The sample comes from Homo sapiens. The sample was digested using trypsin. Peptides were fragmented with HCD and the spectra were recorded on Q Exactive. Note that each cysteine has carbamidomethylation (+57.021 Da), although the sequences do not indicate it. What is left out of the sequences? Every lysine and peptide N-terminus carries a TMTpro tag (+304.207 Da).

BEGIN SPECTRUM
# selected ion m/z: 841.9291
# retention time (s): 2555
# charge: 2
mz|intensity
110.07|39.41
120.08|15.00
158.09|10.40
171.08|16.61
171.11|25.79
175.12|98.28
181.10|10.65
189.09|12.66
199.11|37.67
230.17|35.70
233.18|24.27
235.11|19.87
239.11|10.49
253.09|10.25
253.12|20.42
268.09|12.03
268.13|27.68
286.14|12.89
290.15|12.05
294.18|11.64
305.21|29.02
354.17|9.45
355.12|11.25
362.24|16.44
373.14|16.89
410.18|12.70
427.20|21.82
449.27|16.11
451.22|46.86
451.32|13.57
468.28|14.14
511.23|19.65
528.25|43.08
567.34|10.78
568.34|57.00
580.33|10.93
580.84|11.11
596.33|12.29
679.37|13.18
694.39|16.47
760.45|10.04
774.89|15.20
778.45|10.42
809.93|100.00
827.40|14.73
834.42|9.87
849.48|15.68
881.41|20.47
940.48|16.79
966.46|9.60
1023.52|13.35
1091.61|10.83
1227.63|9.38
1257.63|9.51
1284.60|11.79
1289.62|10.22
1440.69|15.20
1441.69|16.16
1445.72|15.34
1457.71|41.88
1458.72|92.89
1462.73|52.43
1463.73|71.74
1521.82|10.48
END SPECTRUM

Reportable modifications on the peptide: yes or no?
Yes, modified as follows: oxidation on M4.

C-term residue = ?
R (arginine).

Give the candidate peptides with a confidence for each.
GSFM(ox)LGLETHDR, 0.99

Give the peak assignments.
175.12 (y1 +R) | 290.15 (y2 +D) | 427.20 (y3 +H) | 528.25 (y4 +T) | 827.40 (y7 +GLE) | 940.48 (y8 +L) | 362.24 (b1 +G) | 449.27 (b2 +S) | 596.33 (b3 +F) | 158.09 (y1-NH3) | 410.18 (y3-NH3) | 511.23 (y4-NH3) | 1023.52 (y9-CH4SO) | 1257.63 (y11-CH4SO) | 679.37 (b4-CH4SO) | 849.48 (b6-CH4SO) | 1091.61 (b8-CH4SO) | 568.34 (a3) | 809.93 (parent-CH4SO++) | 110.07 (Imm-H) | 120.08 (Imm-F) | 305.21 (whole tag)

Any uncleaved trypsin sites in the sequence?
The peptide contains none.